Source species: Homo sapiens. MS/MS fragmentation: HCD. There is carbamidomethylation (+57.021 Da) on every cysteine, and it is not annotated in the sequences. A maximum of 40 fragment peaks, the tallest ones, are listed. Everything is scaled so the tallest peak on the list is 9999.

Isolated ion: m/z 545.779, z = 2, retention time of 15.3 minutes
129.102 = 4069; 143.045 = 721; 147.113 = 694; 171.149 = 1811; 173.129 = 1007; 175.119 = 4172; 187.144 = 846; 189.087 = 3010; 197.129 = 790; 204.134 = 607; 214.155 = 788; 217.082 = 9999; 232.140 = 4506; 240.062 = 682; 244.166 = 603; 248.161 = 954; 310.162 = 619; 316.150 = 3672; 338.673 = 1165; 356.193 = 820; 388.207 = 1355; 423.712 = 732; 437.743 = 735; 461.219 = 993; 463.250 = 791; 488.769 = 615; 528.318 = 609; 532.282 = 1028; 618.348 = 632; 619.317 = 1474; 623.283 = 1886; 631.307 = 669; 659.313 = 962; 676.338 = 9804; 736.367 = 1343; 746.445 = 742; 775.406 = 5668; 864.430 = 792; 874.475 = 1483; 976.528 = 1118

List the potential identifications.
* SEVVGSGKDGR | 0.99

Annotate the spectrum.
y1 = 175.119, a2 = 189.087, b2 = 217.082, y2 = 232.140, y6++ = 310.162, b3 = 316.150, y7++ = 338.673, y8++ = 388.207, y9++ = 437.743, y5 = 532.282, y6 = 619.317, y7-NH3 = 659.313, y7 = 676.338, y8 = 775.406, y9 = 874.475

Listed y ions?
y1, y2, y5, y6, y7, y8 and y9.

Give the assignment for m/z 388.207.
The m/z 388.207 peak is y8++, meaning the last 8 residues (VGSGKDGR), charge 2+.